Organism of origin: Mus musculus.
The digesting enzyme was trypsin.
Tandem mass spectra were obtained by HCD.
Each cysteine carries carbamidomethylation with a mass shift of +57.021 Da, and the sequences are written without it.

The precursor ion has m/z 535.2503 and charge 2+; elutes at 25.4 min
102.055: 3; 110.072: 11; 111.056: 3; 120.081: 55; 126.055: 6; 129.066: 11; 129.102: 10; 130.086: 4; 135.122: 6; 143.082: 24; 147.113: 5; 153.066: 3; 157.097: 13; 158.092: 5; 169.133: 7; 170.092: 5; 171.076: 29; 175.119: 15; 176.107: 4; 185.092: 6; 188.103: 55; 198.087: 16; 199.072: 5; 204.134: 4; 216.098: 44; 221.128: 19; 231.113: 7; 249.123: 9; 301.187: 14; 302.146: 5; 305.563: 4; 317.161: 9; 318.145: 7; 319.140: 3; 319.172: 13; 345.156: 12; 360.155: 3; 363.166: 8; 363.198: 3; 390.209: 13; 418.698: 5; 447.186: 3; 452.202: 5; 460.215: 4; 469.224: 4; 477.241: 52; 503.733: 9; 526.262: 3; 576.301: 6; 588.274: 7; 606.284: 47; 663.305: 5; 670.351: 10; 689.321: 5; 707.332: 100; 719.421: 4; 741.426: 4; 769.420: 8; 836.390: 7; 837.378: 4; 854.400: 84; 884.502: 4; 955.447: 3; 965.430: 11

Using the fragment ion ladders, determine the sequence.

The 2+ precursor ion, m/z 535.2503, has neutral mass 1068.486 Da.

Beginning at water plus a proton (19.018), read the y ions from the C-terminus:
y1 175.119: +156.101 = R
y3 319.172: +144.053 = possibly G + S (order not shown)
y4 390.209: +71.037 = A
y5 477.241: +87.032 = S
y6 606.284: +129.043 = E
y7 707.332: +101.048 = T
y8 854.400: +147.068 = F
y9 955.447: +101.047 = T
From the last y ion up to MH+: 114.05 = N

From the N-terminus, the b series, with one proton (1.007) as its origin:
b2 216.098: +215.091 = possibly N + T, or Q + S (order not shown)
b3 363.166: +147.068 = F

Partial sequence: NTFTESA{144.053}R.

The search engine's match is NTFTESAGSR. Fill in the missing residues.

- GS: calculated 144.053, observed 144.053
Whole peptide: calculated 1068.484 Da, measured 1068.486.

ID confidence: near certain, 99%
Ions assigned:
imm(E) 102.055
imm(F) 120.081
internal AG 129.066
y1-17 158.092
y1 175.119
a2 188.103
b2-18 198.087
b2-17 199.072
b2 216.098
internal TF-28 221.128
internal TF-18 231.113
internal TF 249.123
y3-17 302.146
y3 319.172
b3-18 345.156
b3 363.166
y4 390.209
y8-18^2+ 418.698
b4-17 447.186
y5-17 460.215
y9-18^2+ 469.224
y5 477.241
y6-18 588.274
y6 606.284
y7-18 689.321
y7 707.332
y8-18 836.390
y8-17 837.378
y8 854.400
y9 955.447